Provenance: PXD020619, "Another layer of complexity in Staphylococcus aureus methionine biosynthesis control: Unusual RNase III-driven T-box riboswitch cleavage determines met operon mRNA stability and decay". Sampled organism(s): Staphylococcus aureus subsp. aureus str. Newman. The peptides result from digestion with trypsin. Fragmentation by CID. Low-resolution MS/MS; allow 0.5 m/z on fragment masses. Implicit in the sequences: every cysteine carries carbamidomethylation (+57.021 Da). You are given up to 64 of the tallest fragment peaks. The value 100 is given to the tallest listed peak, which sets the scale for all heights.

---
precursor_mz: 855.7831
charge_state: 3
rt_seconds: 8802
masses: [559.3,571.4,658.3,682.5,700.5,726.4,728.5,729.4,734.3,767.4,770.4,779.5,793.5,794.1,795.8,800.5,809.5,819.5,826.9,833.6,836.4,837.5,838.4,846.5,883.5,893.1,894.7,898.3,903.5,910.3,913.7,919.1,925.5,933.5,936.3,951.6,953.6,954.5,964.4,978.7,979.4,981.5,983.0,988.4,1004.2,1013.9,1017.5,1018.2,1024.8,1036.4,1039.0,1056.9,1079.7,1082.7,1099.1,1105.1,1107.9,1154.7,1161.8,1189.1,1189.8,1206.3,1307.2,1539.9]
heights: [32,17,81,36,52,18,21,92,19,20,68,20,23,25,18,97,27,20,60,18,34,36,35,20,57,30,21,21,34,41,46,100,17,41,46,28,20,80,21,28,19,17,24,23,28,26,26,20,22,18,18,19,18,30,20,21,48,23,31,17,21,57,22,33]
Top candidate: TLLGWEPIATQEEAILAAVDSMAK[+8.0142] (strong, 90%)
Mods: a heavy SILAC label on K24 | Elemental formula: C108[13C]6H185N25[15N]2O37S | Calculated mass: 2564.3287 Da | Precursor mass error: -0.5 ppm | Share of listed intensity explained: 52% | Backbone bonds with an ion: 12 of 23 | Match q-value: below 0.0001 | Precursor neutral mass: 2564.327 Da
Peaks accounted for:
- b17(2+), 919.1
- y8, 800.5
- y7, 729.4
- y6, 658.3
- b18(2+), 954.5
- b14(2+), 770.4
- b15(2+), 826.9
- b16(2+), 883.5
- b23(2+), 1206.3
- b6, 700.5
- y9, 913.7
- y18(2+), 933.5
- b14, 1539.9
- y5, 559.3
- b22-H2O(2+), 1161.8
- b10, 1082.7
- b19(2+), 1004.2
- b21(2+), 1105.1
- a9, 953.6
- b7-H2O, 779.5
- y11-H2O, 1079.7
- b5, 571.4
- b9, 981.5